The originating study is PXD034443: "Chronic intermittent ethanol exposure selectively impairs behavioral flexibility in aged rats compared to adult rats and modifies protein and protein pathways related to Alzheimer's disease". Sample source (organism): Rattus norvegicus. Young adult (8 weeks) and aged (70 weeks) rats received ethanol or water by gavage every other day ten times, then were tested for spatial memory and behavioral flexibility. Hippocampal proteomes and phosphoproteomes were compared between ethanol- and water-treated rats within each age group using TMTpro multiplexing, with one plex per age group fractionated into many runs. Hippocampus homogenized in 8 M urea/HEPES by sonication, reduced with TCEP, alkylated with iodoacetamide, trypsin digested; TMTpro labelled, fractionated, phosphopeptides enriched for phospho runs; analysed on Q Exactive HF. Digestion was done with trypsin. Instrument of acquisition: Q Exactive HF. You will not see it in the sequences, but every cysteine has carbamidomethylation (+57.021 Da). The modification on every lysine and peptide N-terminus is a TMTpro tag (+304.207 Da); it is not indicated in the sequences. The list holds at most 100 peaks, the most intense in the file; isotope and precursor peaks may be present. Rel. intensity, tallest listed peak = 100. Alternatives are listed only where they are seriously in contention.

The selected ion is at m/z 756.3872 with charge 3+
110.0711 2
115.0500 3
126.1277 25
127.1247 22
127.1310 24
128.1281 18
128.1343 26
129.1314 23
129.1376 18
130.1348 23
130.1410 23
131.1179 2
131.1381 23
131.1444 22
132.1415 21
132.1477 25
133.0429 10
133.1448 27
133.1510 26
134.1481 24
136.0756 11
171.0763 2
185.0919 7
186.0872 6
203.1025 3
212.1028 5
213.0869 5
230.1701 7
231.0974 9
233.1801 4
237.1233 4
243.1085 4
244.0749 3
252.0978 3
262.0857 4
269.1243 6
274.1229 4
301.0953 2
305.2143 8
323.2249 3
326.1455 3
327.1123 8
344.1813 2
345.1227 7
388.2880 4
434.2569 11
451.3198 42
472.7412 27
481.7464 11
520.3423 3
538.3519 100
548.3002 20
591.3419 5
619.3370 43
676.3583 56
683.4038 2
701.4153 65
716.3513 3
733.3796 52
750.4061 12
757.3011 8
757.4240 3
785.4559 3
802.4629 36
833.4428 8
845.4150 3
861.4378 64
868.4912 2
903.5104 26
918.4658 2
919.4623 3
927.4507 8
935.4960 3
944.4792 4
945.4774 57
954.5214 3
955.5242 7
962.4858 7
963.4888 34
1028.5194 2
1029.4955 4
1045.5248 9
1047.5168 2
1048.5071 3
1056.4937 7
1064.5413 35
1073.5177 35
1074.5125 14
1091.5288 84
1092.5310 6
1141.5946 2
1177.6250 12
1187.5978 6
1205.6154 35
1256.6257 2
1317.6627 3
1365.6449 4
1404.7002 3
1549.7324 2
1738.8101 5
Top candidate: ENAGGQTEICTTYSK [near certain, 99%]
Calculated monoisotopic mass: 2266.1397 Da | Mass error: +0.0 ppm | Intensity explained: 75% | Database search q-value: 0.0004 | Protein match: Phagosome assembly factor 1 (Phaf1, O08654) | Species: Rattus norvegicus | Observed mass: 2266.140 Da
Peak annotations:
- y1, 451.3198
- y2, 538.3519
- y3, 701.4153
- y4, 802.4629
- y5, 903.5104
- b1, 434.2569
- b2, 548.3002
- b3, 619.3370
- b4, 676.3583
- b5, 733.3796
- b6, 861.4378
- b7, 962.4858
- b8, 1091.5288
- y2-H2O, 520.3423
- y3-H2O, 683.4038
- y6-H2O, 1045.5248
- b5-NH3, 716.3513
- b7-H2O, 944.4792
- b8-H2O, 1073.5177
- a3, 591.3419
- a6, 833.4428
- GG internal, 115.0500
- TT-H2O internal, 185.0919
- NA internal, 186.0872
- TT internal, 203.1025
- TE-H2O internal, 213.0869
- TE internal, 231.0974
- NAG internal, 243.1085
- CT-H2O internal, 244.0749
- CT internal, 262.0857
- IC internal, 274.1229
- TEI internal, 344.1813
- imm. C(cam), 133.0429
- imm. Y, 136.0756
- whole tag, 305.2143
- reporter, 126.1277
- reporter, 127.1247
- reporter, 127.1310
- reporter, 128.1281
- reporter, 128.1343
- reporter, 129.1314
- reporter, 129.1376
- reporter, 130.1348
- reporter, 130.1410
- reporter, 131.1381
- reporter, 131.1444
- reporter, 132.1415
- reporter, 132.1477
- reporter, 133.1448
- reporter, 133.1510
- reporter, 134.1481
- b8-H2O iso1, 1074.5125
- b8 iso1, 1092.5310